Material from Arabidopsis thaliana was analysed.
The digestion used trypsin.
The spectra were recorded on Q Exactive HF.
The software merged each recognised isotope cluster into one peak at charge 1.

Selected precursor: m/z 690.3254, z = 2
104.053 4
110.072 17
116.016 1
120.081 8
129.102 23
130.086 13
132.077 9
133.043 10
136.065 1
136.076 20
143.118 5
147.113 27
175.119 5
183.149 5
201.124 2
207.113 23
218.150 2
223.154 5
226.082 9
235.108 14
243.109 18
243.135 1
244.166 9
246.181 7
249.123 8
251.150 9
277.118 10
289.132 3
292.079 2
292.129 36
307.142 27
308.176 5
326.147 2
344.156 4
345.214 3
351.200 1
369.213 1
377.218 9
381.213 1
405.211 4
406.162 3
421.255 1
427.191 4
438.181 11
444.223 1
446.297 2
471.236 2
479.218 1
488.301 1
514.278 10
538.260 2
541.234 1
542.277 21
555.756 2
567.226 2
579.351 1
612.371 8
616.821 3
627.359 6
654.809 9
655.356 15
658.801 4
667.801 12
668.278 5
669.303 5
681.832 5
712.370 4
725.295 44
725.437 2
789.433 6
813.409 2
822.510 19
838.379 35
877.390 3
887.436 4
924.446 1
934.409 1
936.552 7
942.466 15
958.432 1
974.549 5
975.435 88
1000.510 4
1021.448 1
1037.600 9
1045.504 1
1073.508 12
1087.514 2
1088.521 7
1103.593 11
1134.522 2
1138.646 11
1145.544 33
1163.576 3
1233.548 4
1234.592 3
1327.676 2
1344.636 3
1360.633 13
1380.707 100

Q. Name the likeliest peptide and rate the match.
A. {"AYGIHLGTEMC[Carbamidomethyl]K": 0.99}

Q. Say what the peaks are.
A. y8 = 975.435, y6 = 725.295, b3 = 292.129, y7 = 838.379, y10 = 1145.544, y2 = 307.142, y1 = 147.113, a2 = 207.113, y1-H2O = 129.102, b5 = 542.277, Imm-Y = 136.076, Imm-H = 110.072, b6 = 655.356, b9 = 942.466, b2 = 235.108, y1-NH3 = 130.086, b10 = 1073.508, y3 = 438.181, a5 = 514.278, Imm-C(cam) = 133.043, a4 = 377.218, int IH = 251.150, y11++ = 654.809, y9 = 1088.521, a6 = 627.359, int IH-CO = 223.154, y5 = 668.278, b11 = 1233.548, b4 = 405.211, Imm-M = 104.053, b7 = 712.370, y2-H2O = 289.132, int MC[Carbamidomethyl] = 292.079, y4 = 567.226, int YGIH = 471.236, int GIHL = 421.255, y8-H2O++ = 479.218

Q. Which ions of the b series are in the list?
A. b2, b3, b4, b5, b6, b7, b9, b10 and b11.

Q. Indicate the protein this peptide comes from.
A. Methylenetetrahydrofolate reductase (NADH) 2 (MTHFR2, O80585), residues 261 to 272; the same sequence is also encoded elsewhere (other genes: 3).

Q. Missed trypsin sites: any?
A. No.

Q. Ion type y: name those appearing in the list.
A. y1, y2, y3, y4, y5, y6, y7, y8, y9, y10 and y11.